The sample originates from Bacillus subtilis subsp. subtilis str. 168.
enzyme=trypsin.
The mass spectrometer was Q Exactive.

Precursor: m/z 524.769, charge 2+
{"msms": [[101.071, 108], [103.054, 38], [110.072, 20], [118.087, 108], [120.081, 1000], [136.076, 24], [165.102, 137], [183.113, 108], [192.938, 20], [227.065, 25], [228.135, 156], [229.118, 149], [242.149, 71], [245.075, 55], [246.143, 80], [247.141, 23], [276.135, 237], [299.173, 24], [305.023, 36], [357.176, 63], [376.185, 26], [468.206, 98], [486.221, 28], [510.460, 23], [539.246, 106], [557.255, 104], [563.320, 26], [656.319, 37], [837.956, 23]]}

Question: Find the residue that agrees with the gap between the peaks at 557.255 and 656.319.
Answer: Delta = 99.064; match: valine (V) (residue mass 99.068).

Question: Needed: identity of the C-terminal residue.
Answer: Valine, symbol V.

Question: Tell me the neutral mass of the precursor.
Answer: Subtract 1.00728 from the m/z and multiply the result by 2: 1047.523 Da.

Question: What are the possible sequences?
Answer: EDLQAVFQV
Estimated confidence: 99%
Other possibilities: none found

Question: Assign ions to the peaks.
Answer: 118.087 = y1; 246.143 = y2; 563.320 = y5; 245.075 = b2; 486.221 = b4; 557.255 = b5; 656.319 = b6; 228.135 = y2-18; 229.118 = y2-17; 376.185 = y3-17; 227.065 = b2-18; 468.206 = b4-18; 539.246 = b5-18; 242.149 = int LQ; 276.135 = int FQ; 299.173 = int QAV; 357.176 = int DLQ; 101.071 = Q immonium; 120.081 = F immonium

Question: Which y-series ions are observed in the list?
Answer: y1, y2 and y5.

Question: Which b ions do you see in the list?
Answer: b2, b4, b5 and b6.

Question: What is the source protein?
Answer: 2-dehydro-3-deoxy-phosphogluconate aldolase (kdgA, P50846), residues 188 to 196.